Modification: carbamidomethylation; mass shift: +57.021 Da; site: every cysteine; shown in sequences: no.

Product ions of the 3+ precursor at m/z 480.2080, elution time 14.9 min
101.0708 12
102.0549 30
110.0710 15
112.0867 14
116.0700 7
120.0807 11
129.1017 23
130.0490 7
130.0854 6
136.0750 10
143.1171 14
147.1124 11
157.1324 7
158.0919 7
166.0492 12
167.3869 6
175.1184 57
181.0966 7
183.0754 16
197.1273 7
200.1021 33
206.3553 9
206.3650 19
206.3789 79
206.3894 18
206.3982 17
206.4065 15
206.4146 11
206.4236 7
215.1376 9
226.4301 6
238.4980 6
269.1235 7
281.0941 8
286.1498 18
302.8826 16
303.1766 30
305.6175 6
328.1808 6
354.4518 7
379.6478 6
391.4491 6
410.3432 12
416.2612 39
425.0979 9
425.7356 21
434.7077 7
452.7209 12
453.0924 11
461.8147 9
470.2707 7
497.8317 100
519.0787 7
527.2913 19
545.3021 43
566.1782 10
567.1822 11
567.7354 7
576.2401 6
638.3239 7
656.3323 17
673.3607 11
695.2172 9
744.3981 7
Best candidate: AQAELEAQELQR plus an iron(III) ion in place of three protons (+52.911 Da), site not determined - strong
Species: Mus musculus
Fragment assignments: 101.0708 (imm. Q), 102.0549 (imm. E), 112.0867 (imm. R-17), 158.0919 (y1-17), 175.1184 (y1), 183.0754 (b2-17), 200.1021 (b2), 286.1498 (y2-17), 303.1766 (y2), 328.1808 (y5-18(2+)), 416.2612 (y3), 425.0979 (a4), 453.0924 (b4), 527.2913 (y4-18), 545.3021 (y4), 566.1782 (b5), 656.3323 (y5-17), 673.3607 (y5), 695.2172 (b6), 744.3981 (y6)

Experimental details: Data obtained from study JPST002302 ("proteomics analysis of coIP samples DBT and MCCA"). Sample species: Mus musculus. Conditions of this sample: genotype: wild type; treatment: IgG control pull-down. For digestion, trypsin was used. The spectra come from Q Exactive, and fragmentation was by HCD.